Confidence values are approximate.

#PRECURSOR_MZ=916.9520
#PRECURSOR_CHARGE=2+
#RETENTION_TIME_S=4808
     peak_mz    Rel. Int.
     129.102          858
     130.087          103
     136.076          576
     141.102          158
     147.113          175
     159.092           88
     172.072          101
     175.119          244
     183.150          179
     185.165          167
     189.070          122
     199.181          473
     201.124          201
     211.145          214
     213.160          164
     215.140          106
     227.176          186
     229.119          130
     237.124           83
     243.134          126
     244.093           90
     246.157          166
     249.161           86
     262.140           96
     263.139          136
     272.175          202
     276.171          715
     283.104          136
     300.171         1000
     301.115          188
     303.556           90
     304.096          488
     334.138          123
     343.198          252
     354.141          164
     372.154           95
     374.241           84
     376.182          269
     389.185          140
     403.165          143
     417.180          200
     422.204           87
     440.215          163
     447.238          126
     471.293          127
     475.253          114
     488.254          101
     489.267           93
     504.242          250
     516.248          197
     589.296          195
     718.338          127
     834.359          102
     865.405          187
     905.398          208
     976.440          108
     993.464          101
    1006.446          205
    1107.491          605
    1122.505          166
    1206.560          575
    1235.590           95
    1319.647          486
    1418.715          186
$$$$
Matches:
* IIEGNALEQFENVNDK [confident, 99%]
Modified residues: none
Molecular formula: C79H125N21O29
Theoretical neutral mass: 1831.8952 Da
Residues whose order the peaks leave open: E3-A6
What each peak is: 129.102 y1-18 | 199.181 a2 | 376.182 y3 | 589.296 y5 | 865.405 y7 | 227.176 b2 | 147.113 y1 | 1122.505 y9 | 718.338 y6 | 475.253 y4 | 976.440 y8-17 | 130.087 y1-17 | 993.464 y8 | 262.140 y2 | 1235.590 y10
Apparently also in the isolation window: GMDIVIVTTANTDEEAR, 2+, precursor 917.95. Ions: 175.119 y1 | 189.070 b2 | 246.157 y2 | 304.096 b3 | 417.180 b4 | 504.242 y4 | 516.248 b5 | 834.359 y7 | 905.398 y8 | 1006.446 y9 | 1107.491 y10 | 1206.560 y11 | 1319.647 y12 | 1418.715 y13

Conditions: organism=Staphylococcus aureus. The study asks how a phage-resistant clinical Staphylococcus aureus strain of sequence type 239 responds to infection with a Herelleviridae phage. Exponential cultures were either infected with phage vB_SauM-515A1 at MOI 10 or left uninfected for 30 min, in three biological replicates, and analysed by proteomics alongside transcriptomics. The sample: strain: SA191REV (sequence type 239); material: cells; medium: LB. The protease used was trypsin. Acquisition was done on Q Exactive HF.